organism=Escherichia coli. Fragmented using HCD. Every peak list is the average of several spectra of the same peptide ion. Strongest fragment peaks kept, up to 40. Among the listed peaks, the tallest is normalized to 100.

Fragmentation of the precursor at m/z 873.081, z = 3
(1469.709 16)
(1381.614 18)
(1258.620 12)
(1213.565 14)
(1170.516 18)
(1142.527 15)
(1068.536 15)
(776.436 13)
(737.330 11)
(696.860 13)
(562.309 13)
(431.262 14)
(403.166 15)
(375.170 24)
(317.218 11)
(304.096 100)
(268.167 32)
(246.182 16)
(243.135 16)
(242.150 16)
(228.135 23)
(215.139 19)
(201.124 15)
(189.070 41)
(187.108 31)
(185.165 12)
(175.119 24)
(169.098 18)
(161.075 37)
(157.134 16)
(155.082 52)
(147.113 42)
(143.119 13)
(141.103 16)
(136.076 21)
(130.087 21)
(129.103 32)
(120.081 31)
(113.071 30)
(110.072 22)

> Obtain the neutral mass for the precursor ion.
The calculation (m/z − 1.00728) × 3 returns 2616.221 Da.

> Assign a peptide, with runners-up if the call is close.
GMDVLEFGGIEPNPAYETLMNAVK with a sodium ion in place of a proton (+21.982 Da); the site is not settled 0.99

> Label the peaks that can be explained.
120.081 is imm F | 129.103 is y1-H2O | 130.087 is y1-NH3 | 136.076 is imm Y | 141.103 is internal PA-CO | 147.113 is y1 | 161.075 is a2 | 169.098 is internal PA | 189.070 is b2 | 215.139 is internal TL | 228.135 is internal GGI | 243.135 is internal LE | 246.182 is y2 | 304.096 is b3 | 317.218 is y3 | 375.170 is a4 | 403.166 is b4 | 431.262 is y4 | 562.309 is y5 | 776.436 is y7 | 1068.536 is y9 | 1142.527 is a11 | 1170.516 is b11 | 1381.614 is b13